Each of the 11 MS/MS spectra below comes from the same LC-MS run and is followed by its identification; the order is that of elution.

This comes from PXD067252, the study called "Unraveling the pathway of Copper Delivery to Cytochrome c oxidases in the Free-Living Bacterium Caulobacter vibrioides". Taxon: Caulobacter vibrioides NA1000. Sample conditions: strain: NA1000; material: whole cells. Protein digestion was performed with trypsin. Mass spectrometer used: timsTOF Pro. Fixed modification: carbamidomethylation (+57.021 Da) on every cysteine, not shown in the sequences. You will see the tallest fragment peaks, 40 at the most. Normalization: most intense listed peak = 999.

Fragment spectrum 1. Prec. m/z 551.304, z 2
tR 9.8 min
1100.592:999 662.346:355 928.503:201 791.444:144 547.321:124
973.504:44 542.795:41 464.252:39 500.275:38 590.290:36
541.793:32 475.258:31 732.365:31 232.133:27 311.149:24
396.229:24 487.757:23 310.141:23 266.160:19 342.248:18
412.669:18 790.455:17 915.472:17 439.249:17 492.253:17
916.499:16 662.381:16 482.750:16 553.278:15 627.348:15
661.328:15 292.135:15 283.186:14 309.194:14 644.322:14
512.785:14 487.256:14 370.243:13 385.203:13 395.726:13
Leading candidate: KGAIAADKDGR 90%
Calculated mass: 1100.5938 Da
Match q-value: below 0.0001
Source protein: CopY/TcrY family transcriptional repressor (CCNA_01712, A0A0H3C8M5)
Neutral mass: 1100.593 Da
Peak assignments:
y4 475.258
y5 590.290
y6 661.328
y7 732.365
y9 916.499
y10 973.504
y10(2+) 487.256
b4 370.243
b7 627.348
b10(2+) 464.252
a4 342.248
prec-NH3(2+) 542.795

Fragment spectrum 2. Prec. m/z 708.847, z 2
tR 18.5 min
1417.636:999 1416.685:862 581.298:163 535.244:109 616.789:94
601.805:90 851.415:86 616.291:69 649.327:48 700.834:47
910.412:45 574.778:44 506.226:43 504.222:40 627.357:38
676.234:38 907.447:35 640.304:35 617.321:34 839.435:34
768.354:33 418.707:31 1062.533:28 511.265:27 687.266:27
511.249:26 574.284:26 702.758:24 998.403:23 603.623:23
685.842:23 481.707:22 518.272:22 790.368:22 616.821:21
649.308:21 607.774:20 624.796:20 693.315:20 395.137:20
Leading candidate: APTHEIQEGVAAGH 90%
Calculated mass: 1415.6793 Da
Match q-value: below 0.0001
Source protein: Transporter, major facilitator superfamily (CCNA_01159, A0A0H3C7F8)
Neutral mass: 1415.679 Da
Peak assignments:
y6 511.265
y7 640.304
y8 768.354
y11(2+) 574.284
y12(2+) 624.796
b6 649.327
b10 1062.533
y12-NH3(2+) 616.291
prec 1416.685
y12-NH3(2+) M+1 616.789

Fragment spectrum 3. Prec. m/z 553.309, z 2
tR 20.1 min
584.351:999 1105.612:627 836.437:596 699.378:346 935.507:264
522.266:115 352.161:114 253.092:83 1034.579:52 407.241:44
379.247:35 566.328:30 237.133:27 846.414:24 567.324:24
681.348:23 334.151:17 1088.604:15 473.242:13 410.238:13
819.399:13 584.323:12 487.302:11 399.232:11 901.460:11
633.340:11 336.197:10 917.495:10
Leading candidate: AVVHDPALGAR 99%
Calculated mass: 1104.6040 Da
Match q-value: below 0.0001
Source protein: Type I secretion protein CdzA, transmembrane ATPase/peptidase (cdzA, A0A0H3C646)
Neutral mass: 1104.603 Da
Peak assignments:
y5 487.302
y6 584.351
y7 699.378
y8 836.437
y9 935.507
y10 1034.579
b4 407.241
b5 522.266
y4-NH3 399.232
y6-NH3 567.324
y9-H2O 917.495
a4 379.247
prec 1105.612
int. VH 237.133
int. HD 253.092
int. VHD 352.161
int. PALGA 410.238

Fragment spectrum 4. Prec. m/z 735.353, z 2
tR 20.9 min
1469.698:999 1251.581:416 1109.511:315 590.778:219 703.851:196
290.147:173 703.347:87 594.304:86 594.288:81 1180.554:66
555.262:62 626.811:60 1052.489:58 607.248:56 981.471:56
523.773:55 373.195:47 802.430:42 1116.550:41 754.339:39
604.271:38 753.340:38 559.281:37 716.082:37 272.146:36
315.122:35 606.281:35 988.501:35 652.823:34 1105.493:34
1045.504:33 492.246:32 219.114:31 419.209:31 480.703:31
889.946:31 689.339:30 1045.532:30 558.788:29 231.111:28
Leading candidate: AFAAGADIKEM[Oxidation]SDK 99%
Calculated mass: 1468.6868 Da
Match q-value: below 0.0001
Source protein: enoyl-CoA hydratase (CCNA_00006, A0A0H3C490)
Neutral mass: 1468.691 Da
Peak assignments:
y6 753.340
y8 981.471
y9 1052.489
y10 1109.511
y10(2+) 555.262
y11 1180.554
y11(2+) 590.778
y12 1251.581
b2 219.114
b3 290.147
b7 604.271
y5-H2O 607.248
y7-CH4SO 802.430
y11-CH4SO 1116.550
prec-CH4SO(2+) 703.347
prec 1469.698

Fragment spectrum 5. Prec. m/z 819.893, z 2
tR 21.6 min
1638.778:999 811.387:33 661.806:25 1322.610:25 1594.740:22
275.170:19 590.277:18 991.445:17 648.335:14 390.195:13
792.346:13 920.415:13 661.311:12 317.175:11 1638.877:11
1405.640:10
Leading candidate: KSTPYAAQMAAEDAGK 99%
Calculated mass: 1637.7719 Da
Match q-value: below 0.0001
Source protein: Small ribosomal subunit protein uS11 (rpsK, B8H4F7)
Neutral mass: 1637.771 Da
Peak assignments:
y3 275.170
y4 390.195
y6 590.277
y7 661.311
y8 792.346
y9 920.415
y10 991.445
y13 1322.610
y13(2+) 661.806
b6 648.335
y14-H2O 1405.640
prec-NH3(2+) 811.387
prec 1638.778

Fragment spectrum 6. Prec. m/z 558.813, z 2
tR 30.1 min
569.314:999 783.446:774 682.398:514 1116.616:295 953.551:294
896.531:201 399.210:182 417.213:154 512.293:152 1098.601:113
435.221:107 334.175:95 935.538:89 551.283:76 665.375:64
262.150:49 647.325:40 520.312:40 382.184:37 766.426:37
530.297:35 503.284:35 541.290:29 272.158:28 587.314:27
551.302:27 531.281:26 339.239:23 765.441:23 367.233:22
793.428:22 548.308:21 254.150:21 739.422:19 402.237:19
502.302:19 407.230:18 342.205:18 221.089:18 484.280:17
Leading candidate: YGLTLGIHSR 99%
Calculated mass: 1115.6087 Da
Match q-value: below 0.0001
Source protein: Bifunctional protein PutA (putA, A0A0H3C5Q1)
Neutral mass: 1115.611 Da
Peak assignments:
y2 262.150
y3 399.210
y4 512.293
y5 569.314
y6 682.398
y7 783.446
y8 896.531
y9 953.551
b2 221.089
b3 334.175
b4 435.221
b5 548.308
y3-NH3 382.184
y5-H2O 551.302
y6-NH3 665.375
y7-H2O 765.441
y7-NH3 766.426
y9-H2O 935.538
b4-H2O 417.213
b5-H2O 530.297
b6-H2O 587.314
a4 407.230
a5 520.312
prec 1116.616
int. GLT-H2O 254.150
int. GLT 272.158

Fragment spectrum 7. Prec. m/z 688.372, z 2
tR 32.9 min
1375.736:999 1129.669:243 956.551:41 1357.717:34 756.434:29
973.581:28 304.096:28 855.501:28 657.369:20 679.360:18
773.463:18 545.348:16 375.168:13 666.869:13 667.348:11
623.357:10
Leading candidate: MDGVTVVETLRR 90%
Calculated mass: 1374.7289 Da
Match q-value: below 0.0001
Source protein: Two-component response regulator (CCNA_02845, A0A0H3CD88)
Neutral mass: 1374.729 Da
Peak assignments:
y4 545.348
y6 773.463
y8 973.581
y10 1129.669
b3 304.096
y5-NH3 657.369
y6-NH3 756.434
y7-NH3 855.501
y8-NH3 956.551
prec-H2O(2+) 679.360
prec 1375.736

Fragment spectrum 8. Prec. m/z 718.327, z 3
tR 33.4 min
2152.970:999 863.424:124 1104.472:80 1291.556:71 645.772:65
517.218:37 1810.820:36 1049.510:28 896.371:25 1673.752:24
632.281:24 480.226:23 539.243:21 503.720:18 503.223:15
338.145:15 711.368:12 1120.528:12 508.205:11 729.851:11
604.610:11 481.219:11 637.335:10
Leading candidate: GGDIHSEAEHAWPESFVER 90%
Calculated mass: 2151.9610 Da
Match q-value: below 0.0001
Source protein: Carboxypeptidase G2 (CCNA_01677, A0A0H3C8N3)
Neutral mass: 2151.959 Da
Peak assignments:
y5 637.335
y7 863.424
y8 1049.510
y9 1120.528
y14 1673.752
y15 1810.820
b5 480.226
b9 896.371
b10(2+) 517.218
b11 1104.472
b12(2+) 645.772
b10-H2O(2+) 508.205
prec 2152.970
int. AEH 338.145

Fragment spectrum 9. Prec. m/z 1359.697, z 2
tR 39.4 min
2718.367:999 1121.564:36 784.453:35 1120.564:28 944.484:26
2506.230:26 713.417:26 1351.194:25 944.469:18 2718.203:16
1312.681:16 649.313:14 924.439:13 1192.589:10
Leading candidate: LVSGGSLVACPATVGSAAPVGAFSCQVR 90%
Calculated mass: 2717.3629 Da
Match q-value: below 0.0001
Source protein: OAR protein (CCNA_00974, A0A0H3C6X0)
Neutral mass: 2717.379 Da
Peak assignments:
y5 649.313
y8 924.439
y10 1120.564
y26 2506.230
b8 713.417
b9 784.453
b10 944.484
b14 1312.681
prec-NH3(2+) 1351.194
prec 2718.367
y10 M+1 1121.564

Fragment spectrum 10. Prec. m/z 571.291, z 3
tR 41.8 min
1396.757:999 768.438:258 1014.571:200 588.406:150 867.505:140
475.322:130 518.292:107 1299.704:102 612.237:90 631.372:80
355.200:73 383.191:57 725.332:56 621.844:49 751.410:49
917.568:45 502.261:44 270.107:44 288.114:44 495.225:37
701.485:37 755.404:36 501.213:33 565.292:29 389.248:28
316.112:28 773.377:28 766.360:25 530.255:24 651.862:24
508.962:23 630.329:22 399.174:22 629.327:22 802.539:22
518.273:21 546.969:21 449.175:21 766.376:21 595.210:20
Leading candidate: DAEPGDIFVHIETLR 99%
Calculated mass: 1710.8577 Da
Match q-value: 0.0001
Source protein: Cold shock protein cspD (cspD, A0A0H3C7D5)
Neutral mass: 1710.851 Da
Peak assignments:
y3 389.248
y4 518.292
y5 631.372
y6 768.438
y7 867.505
y8 1014.571
y10(2+) 621.844
y11 1299.704
y12 1396.757
b3 316.112
y6-NH3 751.410
a3 288.114
prec-H2O(3+) 565.292
int. PGD 270.107
int. PGDI 383.191
int. PGDIFV 629.327

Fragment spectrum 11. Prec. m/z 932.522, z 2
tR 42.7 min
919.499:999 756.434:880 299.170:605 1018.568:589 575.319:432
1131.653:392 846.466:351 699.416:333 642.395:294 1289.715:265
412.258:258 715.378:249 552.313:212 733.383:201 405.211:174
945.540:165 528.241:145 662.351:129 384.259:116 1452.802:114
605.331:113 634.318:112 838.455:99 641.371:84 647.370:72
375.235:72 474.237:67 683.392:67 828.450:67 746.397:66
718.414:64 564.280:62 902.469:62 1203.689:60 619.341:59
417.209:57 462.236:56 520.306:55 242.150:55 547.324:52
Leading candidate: AVQLYSALVYGGPGLVTR 99%
Calculated mass: 1863.0254 Da
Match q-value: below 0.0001
Source protein: Dihydroorotate dehydrogenase (quinone) (CCNA_00562, A0A0H3C744)
Neutral mass: 1863.029 Da
Peak assignments:
y3 375.235
y6 642.395
y7 699.416
y8 756.434
y9 919.499
y10 1018.568
y11 1131.653
y13 1289.715
y14 1452.802
b3 299.170
b4 412.258
b5 575.319
b6 662.351
b7 733.383
b8 846.466
b9 945.540
y9-NH3 902.469
y16-H2O(2+) 838.455
b7-H2O 715.378
b8-H2O 828.450
a4 384.259
a5 547.324
int. QL 242.150
int. QLY 405.211